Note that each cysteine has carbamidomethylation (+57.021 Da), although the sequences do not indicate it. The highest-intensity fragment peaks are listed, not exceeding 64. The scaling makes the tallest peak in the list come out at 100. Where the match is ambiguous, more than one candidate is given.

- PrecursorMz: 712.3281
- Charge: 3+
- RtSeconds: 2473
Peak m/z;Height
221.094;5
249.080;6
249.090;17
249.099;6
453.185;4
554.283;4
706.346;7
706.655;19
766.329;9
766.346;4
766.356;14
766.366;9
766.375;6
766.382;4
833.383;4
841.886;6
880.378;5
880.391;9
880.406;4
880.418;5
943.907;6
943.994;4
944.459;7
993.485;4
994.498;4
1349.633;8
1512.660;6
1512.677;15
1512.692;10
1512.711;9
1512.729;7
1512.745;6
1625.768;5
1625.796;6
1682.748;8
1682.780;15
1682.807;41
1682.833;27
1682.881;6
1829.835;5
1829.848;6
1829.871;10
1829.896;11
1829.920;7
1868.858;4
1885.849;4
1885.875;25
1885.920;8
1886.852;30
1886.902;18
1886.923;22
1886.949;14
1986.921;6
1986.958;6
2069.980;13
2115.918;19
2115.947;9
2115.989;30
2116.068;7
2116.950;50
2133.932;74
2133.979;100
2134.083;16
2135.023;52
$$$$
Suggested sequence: M(+15.99)TGFGLYNQNINPDHNQR, 99%
Modifications: oxidation on M1; Calculated monoisotopic mass: 2133.9650 Da; Backbone bonds with an ion: 10 of 17; Precursor neutral mass: 2133.962 Da
Labelled peaks:
* 221.094 = a2
* 249.090 = b2
* 453.185 = b4
* 554.283 = y4
* 706.655 = precursor-NH3^3
* 766.356 = y6
* 833.383 = y14-NH3^2
* 880.406 = y7
* 993.485 = y8
* 1349.633 = y11
* 1512.692 = y12
* 1625.768 = y13
* 1682.807 = y14
* 1829.871 = y15
* 1868.858 = y16-H2O
* 1886.902 = y16

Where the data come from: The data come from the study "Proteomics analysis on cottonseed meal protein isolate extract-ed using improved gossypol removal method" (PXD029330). Taxonomy: Gossypium hirsutum. Recorded for this sample: material: cottonseed meal protein isolate; treatment: gossypol removal (phosphoric acid in ethanol). Enzyme used for proteolysis: trypsin. Instrument of acquisition: TripleTOF 6600.